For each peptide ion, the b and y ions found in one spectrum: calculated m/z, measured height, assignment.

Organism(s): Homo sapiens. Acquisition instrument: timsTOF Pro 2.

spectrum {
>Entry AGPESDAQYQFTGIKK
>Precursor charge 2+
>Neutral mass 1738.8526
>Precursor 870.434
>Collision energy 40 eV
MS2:
m/z=226.119, h=53, id=b3; m/z=275.208, h=64, id=y2; m/z=355.161, h=14, id=b4; m/z=388.292, h=13, id=y3; m/z=442.193, h=38, id=b5; m/z=445.313, h=74, id=y4; m/z=546.361, h=64, id=y5; m/z=557.220, h=71, id=b6;
m/z=628.257, h=100, id=b7; m/z=693.429, h=66, id=y6; m/z=821.488, h=72, id=y7; m/z=919.379, h=36, id=b9; m/z=984.551, h=53, id=y8; m/z=1047.438, h=29, id=b10; m/z=1112.610, h=67, id=y9; m/z=1183.647, h=64, id=y10;
m/z=1295.554, h=33, id=b12; m/z=1298.674, h=14, id=y11; m/z=1385.706, h=64, id=y12; m/z=1514.749, h=93, id=y13; m/z=1611.801, h=63, id=y14
}

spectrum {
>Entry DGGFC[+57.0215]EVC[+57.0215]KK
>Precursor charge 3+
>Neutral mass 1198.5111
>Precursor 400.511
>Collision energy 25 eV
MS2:
m/z=267.657, h=78, id=y4(2+); m/z=275.208, h=42, id=y2; m/z=412.194, h=71, id=y6(2+); m/z=435.238, h=53, id=y3; m/z=485.728, h=72, id=y7(2+); m/z=534.307, h=100, id=y4; m/z=663.349, h=47, id=y5; m/z=823.380, h=23, id=y6
}

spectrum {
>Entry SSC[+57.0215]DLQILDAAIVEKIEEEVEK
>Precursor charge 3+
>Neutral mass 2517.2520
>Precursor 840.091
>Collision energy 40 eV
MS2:
m/z=335.102, h=59, id=b3; m/z=450.129, h=100, id=b4; m/z=502.269, h=59, id=y8(2+); m/z=504.266, h=24, id=y4; m/z=563.213, h=79, id=b5; m/z=566.790, h=60, id=y9(2+); m/z=616.324, h=97, id=y10(2+); m/z=633.309, h=99, id=y5;
m/z=691.272, h=42, id=b6; m/z=743.904, h=45, id=y13(2+); m/z=762.352, h=22, id=y6; m/z=801.417, h=66, id=y14(2+); m/z=804.356, h=31, id=b7; m/z=857.959, h=11, id=y15(2+); m/z=875.436, h=48, id=y7; m/z=914.501, h=77, id=y16(2+);
m/z=917.440, h=51, id=b8; m/z=978.530, h=12, id=y17(2+); m/z=1032.467, h=11, id=b9; m/z=1035.073, h=44, id=y18(2+); m/z=1092.586, h=40, id=y19(2+); m/z=1103.504, h=11, id=b10; m/z=1132.573, h=94, id=y9; m/z=1172.601, h=42, id=y20(2+);
m/z=1174.541, h=27, id=b11; m/z=1231.642, h=11, id=y10; m/z=1344.726, h=22, id=y11; m/z=1415.763, h=10, id=y12; m/z=1601.827, h=24, id=y14
}

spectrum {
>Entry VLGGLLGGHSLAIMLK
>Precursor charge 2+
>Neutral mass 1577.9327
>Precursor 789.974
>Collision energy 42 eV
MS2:
m/z=260.197, h=53, id=y2; m/z=270.181, h=30, id=b3; m/z=327.203, h=73, id=b4; m/z=391.237, h=100, id=y3; m/z=440.287, h=19, id=b5; m/z=504.321, h=40, id=y4; m/z=667.414, h=16, id=b8; m/z=688.443, h=7, id=y6;
m/z=775.475, h=8, id=y7; m/z=969.555, h=7, id=y9; m/z=1026.576, h=15, id=y10; m/z=1075.626, h=15, id=b12; m/z=1139.661, h=15, id=y11; m/z=1188.710, h=26, id=b13; m/z=1366.787, h=15, id=y14; m/z=1432.834, h=15, id=b15
}

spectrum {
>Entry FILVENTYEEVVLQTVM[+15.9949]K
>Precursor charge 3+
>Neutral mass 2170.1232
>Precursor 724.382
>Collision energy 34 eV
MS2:
m/z=294.148, h=13, id=y2; m/z=374.244, h=13, id=b3; m/z=494.264, h=51, id=y4; m/z=602.355, h=100, id=b5; m/z=622.323, h=29, id=y5; m/z=735.407, h=37, id=y6; m/z=834.475, h=49, id=y7; m/z=933.544, h=14, id=y8;
m/z=1109.551, h=14, id=b9; m/z=1191.629, h=15, id=y10; m/z=1238.594, h=30, id=b10; m/z=1337.662, h=13, id=b11
}

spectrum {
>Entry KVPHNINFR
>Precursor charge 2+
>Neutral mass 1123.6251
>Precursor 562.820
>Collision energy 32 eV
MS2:
m/z=322.187, h=16, id=y2; m/z=462.282, h=28, id=b4; m/z=549.314, h=65, id=y4; m/z=576.325, h=23, id=b5; m/z=663.357, h=100, id=y5; m/z=803.452, h=24, id=b7; m/z=950.521, h=34, id=b8; m/z=996.537, h=16, id=y8
}

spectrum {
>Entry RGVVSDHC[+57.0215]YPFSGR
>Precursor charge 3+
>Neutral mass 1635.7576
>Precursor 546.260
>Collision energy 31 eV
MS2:
m/z=313.198, h=18, id=b3; m/z=319.172, h=61, id=y3; m/z=466.241, h=75, id=y4; m/z=563.294, h=100, id=y5; m/z=614.326, h=75, id=b6; m/z=726.357, h=73, id=y6; m/z=751.385, h=18, id=b7; m/z=886.388, h=52, id=y7;
m/z=911.415, h=61, id=b8
}

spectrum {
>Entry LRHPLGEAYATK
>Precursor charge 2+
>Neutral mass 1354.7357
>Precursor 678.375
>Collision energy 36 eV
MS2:
m/z=270.192, h=37, id=b2; m/z=674.410, h=15, id=b6; m/z=803.452, h=17, id=b7; m/z=874.489, h=82, id=b8; m/z=1037.553, h=75, id=b9; m/z=1086.558, h=100, id=y10; m/z=1108.590, h=69, id=b10
}

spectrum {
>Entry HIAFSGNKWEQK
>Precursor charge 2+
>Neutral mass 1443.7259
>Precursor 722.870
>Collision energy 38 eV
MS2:
m/z=251.150, h=31, id=b2; m/z=322.187, h=69, id=b3; m/z=404.214, h=40, id=y3; m/z=590.293, h=85, id=y4; m/z=1041.526, h=86, id=b9; m/z=1123.553, h=18, id=y9; m/z=1170.569, h=58, id=b10; m/z=1194.590, h=17, id=y10;
m/z=1298.628, h=100, id=b11; m/z=1307.674, h=40, id=y11
}

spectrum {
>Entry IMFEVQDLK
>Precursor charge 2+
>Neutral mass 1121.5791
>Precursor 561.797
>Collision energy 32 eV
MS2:
m/z=245.132, h=22, id=b2; m/z=260.197, h=75, id=y2; m/z=375.224, h=22, id=y3; m/z=392.200, h=81, id=b3; m/z=503.282, h=74, id=y4; m/z=521.243, h=48, id=b4; m/z=602.351, h=44, id=y5; m/z=731.393, h=43, id=y6;
m/z=863.397, h=8, id=b7; m/z=878.462, h=100, id=y7; m/z=1009.502, h=38, id=y8
}

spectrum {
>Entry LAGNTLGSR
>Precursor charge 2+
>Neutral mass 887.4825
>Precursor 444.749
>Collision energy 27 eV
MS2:
m/z=319.172, h=84, id=y3; m/z=432.257, h=72, id=y4; m/z=533.304, h=100, id=y5; m/z=647.347, h=92, id=y6; m/z=704.369, h=75, id=y7; m/z=714.378, h=28, id=b8; m/z=775.406, h=52, id=y8
}